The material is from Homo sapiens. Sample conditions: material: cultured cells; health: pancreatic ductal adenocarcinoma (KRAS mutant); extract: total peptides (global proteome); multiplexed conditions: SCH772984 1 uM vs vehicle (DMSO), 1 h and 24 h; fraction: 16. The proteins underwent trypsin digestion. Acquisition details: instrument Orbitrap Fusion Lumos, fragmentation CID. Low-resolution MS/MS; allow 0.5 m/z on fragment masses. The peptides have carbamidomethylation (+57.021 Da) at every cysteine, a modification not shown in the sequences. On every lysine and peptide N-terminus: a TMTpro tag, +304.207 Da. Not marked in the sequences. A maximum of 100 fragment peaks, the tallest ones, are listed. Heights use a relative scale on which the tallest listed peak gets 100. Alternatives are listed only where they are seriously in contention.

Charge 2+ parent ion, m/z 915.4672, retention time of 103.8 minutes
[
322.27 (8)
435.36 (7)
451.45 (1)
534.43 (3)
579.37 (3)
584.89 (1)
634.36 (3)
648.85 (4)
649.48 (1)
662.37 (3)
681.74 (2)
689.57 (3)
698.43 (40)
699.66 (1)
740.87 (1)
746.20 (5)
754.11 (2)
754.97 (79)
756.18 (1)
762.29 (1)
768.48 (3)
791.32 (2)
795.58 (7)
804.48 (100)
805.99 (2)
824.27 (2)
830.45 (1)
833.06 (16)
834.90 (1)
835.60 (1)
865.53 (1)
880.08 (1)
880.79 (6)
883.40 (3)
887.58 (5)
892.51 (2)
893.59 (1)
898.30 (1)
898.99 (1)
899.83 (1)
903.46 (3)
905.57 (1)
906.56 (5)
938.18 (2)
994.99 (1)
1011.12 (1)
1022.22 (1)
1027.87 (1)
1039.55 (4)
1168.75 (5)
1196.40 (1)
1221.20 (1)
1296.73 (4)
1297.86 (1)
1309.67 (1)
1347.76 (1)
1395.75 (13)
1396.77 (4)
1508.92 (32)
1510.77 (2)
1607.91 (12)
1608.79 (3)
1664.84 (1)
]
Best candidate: SELSGNFEQVIVGM[Oxidation] - 0.99
Mods: oxidation on M14
Theoretical neutral mass: 1828.9202 Da
Matched intensity: 26%
Cleavages seen: 8 of 13
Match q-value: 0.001
Protein match: Annexin A4 (ANXA4, P09525)
Organism: Homo sapiens
Observed mass: 1828.920 Da
Specificity: one end was not made by the enzyme
Residues the ladder does not order: S1-L3, S4-N6, G13-M14
What each peak is:
- y3, 322.27
- y4, 435.36
- y5, 534.43
- y6, 662.37
- y7, 791.32
- b3, 634.36
- b6, 892.51
- b7, 1039.55
- b8, 1168.75
- b9, 1296.73
- b10, 1395.75
- b11, 1508.92
- b12, 1607.91
- p-H2O++, 906.56
- b6 iso1, 893.59
- b9 iso1, 1297.86
- b10 iso1, 1396.77
- b12 iso1, 1608.79